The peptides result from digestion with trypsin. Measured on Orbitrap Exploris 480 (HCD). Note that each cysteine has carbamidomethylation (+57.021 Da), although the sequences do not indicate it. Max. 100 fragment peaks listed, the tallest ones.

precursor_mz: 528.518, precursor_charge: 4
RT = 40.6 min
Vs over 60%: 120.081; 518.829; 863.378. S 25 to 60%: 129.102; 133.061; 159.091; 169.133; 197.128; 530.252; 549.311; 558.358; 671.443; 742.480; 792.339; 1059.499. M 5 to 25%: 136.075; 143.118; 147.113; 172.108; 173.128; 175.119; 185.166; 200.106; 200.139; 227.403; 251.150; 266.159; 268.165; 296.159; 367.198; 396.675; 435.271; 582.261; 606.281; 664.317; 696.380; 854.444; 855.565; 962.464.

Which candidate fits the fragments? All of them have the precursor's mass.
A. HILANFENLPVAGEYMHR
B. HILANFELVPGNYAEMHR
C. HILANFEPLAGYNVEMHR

A
Looking at matched b and y ions, we get 12 for A, 5 for B and 5 for C.

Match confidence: 99%
Marked peaks: 120.081 F immonium | 136.075 Y immonium | 169.133 internal PV-CO | 175.119 y1 | 197.128 internal PV | 251.150 b2 | 266.159 b5-H2O²⁺ | 268.165 internal PVA | 396.675 y6²⁺ | 435.271 b4 | 530.252 y9²⁺ | 549.311 b5 | 606.281 y4 | 696.380 b6 | 792.339 y6 | 863.378 y7 | 962.464 y8 | 1059.499 y9
Likely interfering peptide: QALAILQGLK (2+), giving 147.113 y1 | 558.358 y5 | 671.443 y6 | 742.480 y7 | 855.565 y8